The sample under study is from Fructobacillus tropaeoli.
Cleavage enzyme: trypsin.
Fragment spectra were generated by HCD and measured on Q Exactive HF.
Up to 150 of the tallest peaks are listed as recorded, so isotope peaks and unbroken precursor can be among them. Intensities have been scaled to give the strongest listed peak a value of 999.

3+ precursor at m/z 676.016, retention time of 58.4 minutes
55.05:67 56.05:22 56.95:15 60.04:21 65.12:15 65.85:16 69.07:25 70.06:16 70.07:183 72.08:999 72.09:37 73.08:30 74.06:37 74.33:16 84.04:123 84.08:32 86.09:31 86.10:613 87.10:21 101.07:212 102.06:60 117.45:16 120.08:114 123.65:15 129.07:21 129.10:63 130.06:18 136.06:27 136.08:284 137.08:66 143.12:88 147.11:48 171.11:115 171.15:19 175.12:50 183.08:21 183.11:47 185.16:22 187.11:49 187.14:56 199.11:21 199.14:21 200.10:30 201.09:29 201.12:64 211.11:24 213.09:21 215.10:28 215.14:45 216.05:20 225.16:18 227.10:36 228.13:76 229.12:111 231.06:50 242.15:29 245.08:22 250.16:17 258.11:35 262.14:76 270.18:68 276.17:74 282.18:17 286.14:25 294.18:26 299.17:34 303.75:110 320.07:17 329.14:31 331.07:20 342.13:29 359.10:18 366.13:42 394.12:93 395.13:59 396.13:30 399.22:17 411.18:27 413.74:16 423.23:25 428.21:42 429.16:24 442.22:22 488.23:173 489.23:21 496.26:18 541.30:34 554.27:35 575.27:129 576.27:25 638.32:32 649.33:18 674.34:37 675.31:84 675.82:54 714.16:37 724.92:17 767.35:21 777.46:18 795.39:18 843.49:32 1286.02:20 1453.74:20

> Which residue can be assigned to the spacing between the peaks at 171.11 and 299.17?
The interval measures 128.06 and matches glutamine (Q), residue mass 128.06.

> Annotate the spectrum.
147.11: y1 +K; 74.06: y1^2; 262.14: y2 +D; 488.23: y4 +PE; 575.27: y5 +S; 674.34: y6 +V; 171.11: b2 +VA; 299.17: b3 +Q; 428.21: b4 +E; 541.30: b5 +L; 129.10: y1-18; 411.18: b4-17; 143.12: a2; 171.15: internal VV-28; 183.08: internal AE-18; 187.11: internal VS; 199.11: internal PE-28; 199.14: internal VV; 200.10: internal AQ; 201.09: internal AE; 201.12: internal ID-28; 215.10: internal DV; 227.10: internal PE; 228.13: internal VQ; 229.12: internal ID; 245.08: internal ED; 258.11: internal QE; 286.14: internal GID; 329.14: internal AQE; 342.13: internal PED; 399.22: internal LGID; 429.16: internal SPED; 60.04: Imm-S; 70.07: Imm-P; 72.08: Imm-V; 84.04: Imm-E-18; 84.08: Imm-K-17; 86.10: Imm-L/I; 101.07: Imm-Q; 102.06: Imm-E; 73.08: Imm-V+i; 87.10: Imm-L/I+i; 576.27: y5+i

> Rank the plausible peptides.
#1 VAQELGIDVVQAEVSPEDK (firm)